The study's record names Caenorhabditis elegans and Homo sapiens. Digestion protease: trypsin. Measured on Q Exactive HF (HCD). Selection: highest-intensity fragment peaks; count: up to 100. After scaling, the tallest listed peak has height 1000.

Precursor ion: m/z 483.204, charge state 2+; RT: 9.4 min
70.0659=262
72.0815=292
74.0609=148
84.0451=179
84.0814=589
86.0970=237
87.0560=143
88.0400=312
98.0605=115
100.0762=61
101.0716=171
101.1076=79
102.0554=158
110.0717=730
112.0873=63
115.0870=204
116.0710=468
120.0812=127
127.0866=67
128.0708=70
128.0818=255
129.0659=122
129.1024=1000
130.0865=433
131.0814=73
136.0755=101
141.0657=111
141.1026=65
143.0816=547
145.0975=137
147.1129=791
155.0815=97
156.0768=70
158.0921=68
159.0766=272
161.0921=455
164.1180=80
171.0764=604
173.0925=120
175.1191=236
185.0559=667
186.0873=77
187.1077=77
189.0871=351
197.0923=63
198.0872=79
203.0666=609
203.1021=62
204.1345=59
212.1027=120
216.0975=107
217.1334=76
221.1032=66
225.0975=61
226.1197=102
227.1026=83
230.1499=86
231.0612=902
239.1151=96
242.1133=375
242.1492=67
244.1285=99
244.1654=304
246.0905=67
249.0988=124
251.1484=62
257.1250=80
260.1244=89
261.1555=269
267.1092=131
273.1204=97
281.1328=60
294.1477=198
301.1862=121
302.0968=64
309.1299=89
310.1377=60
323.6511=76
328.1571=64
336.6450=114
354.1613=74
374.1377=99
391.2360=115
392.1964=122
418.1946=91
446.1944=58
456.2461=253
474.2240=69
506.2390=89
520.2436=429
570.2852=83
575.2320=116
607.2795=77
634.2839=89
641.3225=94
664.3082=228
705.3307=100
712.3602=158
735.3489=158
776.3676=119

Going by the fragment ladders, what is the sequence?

Precursor: m/z 483.204; charge: 2+; neutral mass: 964.393 Da.

y series | from C-terminus | start H2O + H+ (19.018):
y1 147.1129: +128.0951 = K
y2 261.1555: +114.0426 = N
y3 392.1964: +131.0409 = M
y4 506.2390: +114.0426 = N
y6 664.3082: +158.0692 = perhaps A + S, or G + T (order unknown)
y7 735.3489: +71.0407 = A
What is left from the last y ion to MH+: 230.05 = maybe D + D

Starting from a proton (1.007), the b series reads from the N-terminus:
b2 231.0612: +230.0539 = maybe D + D
b3 302.0968: +71.0356 = A

These steps get as far as <230.0539>A<158.0692>NMNK, leaving the gaps open.

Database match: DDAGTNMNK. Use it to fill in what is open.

230.0539 = DD (calculated 230.054)
158.0692 = GT (calculated 158.069)
Total: 964.392 Da calculated, 964.393 Da from the precursor.

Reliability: almost certain, 99%
Peak assignments: 74.06 -> immonium T; 84.08 -> immonium K-NH3; 87.06 -> immonium N; 88.04 -> a(1)+; 101.11 -> immonium K; 129.10 -> y(1)-H2O+; 130.09 -> y(1)-NH3+; 147.11 -> y(1)+; 203.07 -> a(2)+; 231.06 -> b(2)+; 244.13 -> y(2)-NH3+; 261.16 -> y(2)+; 273.12 -> internal GTN; 302.10 -> b(3)+; 323.65 -> y(6)-H2O++; 392.20 -> y(3)+; 506.24 -> y(4)+; 664.31 -> y(6)+; 735.35 -> y(7)+